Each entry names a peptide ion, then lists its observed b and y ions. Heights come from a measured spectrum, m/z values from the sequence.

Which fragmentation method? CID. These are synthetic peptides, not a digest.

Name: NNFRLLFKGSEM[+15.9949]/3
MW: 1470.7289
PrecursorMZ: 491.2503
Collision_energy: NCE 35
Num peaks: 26
166.053 22 y1
229.093 15 b2
266.635 4 b4++
295.096 2 y2
323.177 7 b5++
357.660 26 y6++
376.162 7 b3
379.719 26 b6++
382.128 2 y3
414.202 10 y7++
439.149 18 y4
453.253 23 b7++
517.301 17 b8++
532.263 6 b4
545.811 2 b9++
548.795 31 y9++
567.244 17 y5
589.327 13 b10++
622.329 100 y10++
645.347 58 b5
653.849 64 b11++
679.350 20 y11++
714.313 90 y6
758.431 11 b6
827.397 4 y7
905.499 8 b7

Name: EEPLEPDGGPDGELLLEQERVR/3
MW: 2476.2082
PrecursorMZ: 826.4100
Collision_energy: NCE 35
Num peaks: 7
598.272 7 b5
777.418 1 y13++
805.928 1 y14++
834.439 3 y15++
940.479 100 y17++
1005.000 5 y18++
1110.069 6 y20++

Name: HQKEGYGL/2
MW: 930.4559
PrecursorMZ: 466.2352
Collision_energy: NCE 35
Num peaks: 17
189.123 15 y2
262.135 1 b4++
266.125 37 b2
290.646 3 b5++
352.187 7 y3
372.177 32 b6++
394.220 6 b3
397.706 5 y7++
400.688 11 b7++
409.208 3 y4
523.262 5 b4
538.251 7 y5
580.284 12 b5
666.346 100 y6
743.347 22 b6
794.404 81 y7
800.369 5 b7

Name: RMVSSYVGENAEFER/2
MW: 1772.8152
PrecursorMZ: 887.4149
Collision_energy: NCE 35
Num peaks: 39
288.149 2 b2
304.162 3 y2
387.217 3 b3
412.210 4 b7++
440.721 2 b8++
447.701 1 y7++
451.230 43 y3
474.249 6 b4
476.212 3 y8++
505.242 3 b9++
561.281 7 b5
562.264 10 b10++
580.273 9 y4
597.782 15 b11++
607.278 6 y10++
651.310 18 y5
662.304 3 b12++
694.310 5 y12++
724.345 14 b6
735.838 4 b13++
765.353 64 y6
800.359 12 b14++
809.364 5 y14++
823.413 100 b7
880.435 31 b8
894.395 2 y7
951.417 24 y8
1009.477 54 b9
1050.485 19 y9
1123.520 15 b10
1194.557 26 b11
1213.548 17 y10
1300.580 8 y11
1323.600 93 b12
1387.612 13 y12
1470.668 16 b13
1486.681 23 y13
1599.711 51 b14
1617.721 25 y14

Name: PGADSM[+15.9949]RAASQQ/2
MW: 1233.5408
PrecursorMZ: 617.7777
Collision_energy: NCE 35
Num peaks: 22
226.119 12 b3
275.135 9 y2
341.146 61 b4
362.167 18 y3
428.178 6 b5
433.204 6 y4
437.198 15 b9++
504.241 15 y5
544.743 100 b11++
569.251 6 y11++
575.213 3 b6
660.342 18 y6
731.314 12 b7
802.351 24 b8
807.378 6 y7
873.388 76 b9
894.410 67 y8
960.420 21 b10
1009.437 12 y9
1080.474 9 y10
1088.479 33 b11
1137.495 9 y11